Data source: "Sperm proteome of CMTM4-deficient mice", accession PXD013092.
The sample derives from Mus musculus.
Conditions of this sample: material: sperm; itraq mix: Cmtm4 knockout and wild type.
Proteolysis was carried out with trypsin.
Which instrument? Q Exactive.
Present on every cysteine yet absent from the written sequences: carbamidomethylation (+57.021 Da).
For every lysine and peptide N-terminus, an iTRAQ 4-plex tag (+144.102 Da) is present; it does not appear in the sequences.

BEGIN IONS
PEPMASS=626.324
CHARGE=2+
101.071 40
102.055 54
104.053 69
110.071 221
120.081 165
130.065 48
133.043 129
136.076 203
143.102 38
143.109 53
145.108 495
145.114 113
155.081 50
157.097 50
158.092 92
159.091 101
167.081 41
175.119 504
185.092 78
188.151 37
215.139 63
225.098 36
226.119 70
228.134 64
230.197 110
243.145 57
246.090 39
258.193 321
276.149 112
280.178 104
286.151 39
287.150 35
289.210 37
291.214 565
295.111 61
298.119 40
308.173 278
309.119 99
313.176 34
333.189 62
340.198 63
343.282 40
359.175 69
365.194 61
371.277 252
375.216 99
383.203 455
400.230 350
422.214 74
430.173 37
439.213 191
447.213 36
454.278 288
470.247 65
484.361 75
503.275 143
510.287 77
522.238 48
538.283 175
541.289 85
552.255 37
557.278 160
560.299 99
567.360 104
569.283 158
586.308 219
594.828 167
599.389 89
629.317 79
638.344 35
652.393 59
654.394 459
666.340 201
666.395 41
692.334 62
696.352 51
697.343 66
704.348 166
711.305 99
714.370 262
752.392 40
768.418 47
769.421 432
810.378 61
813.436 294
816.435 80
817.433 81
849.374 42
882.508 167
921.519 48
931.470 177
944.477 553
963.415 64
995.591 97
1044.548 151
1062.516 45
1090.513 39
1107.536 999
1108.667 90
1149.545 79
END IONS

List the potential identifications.
YMVQWPGAR - 99%

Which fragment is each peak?
* 101.071 = imm(Q)
* 104.053 = imm(M)
* 136.076 = imm(Y)
* 145.108 = whole tag
* 158.092 = y1-17
* 159.091 = imm(W)
* 175.119 = y1
* 226.119 = int PGA
* 280.178 = a1
* 286.151 = y3-17
* 308.173 = b1
* 359.175 = int MVQ
* 383.203 = y4-17
* 400.230 = y4
* 439.213 = b2
* 510.287 = a3
* 538.283 = b3
* 569.283 = y5-17
* 586.308 = y5
* 638.344 = a4
* 666.340 = b4
* 697.343 = y6-17
* 714.370 = y6
* 813.436 = y7
* 931.470 = b6-18
* 944.477 = y8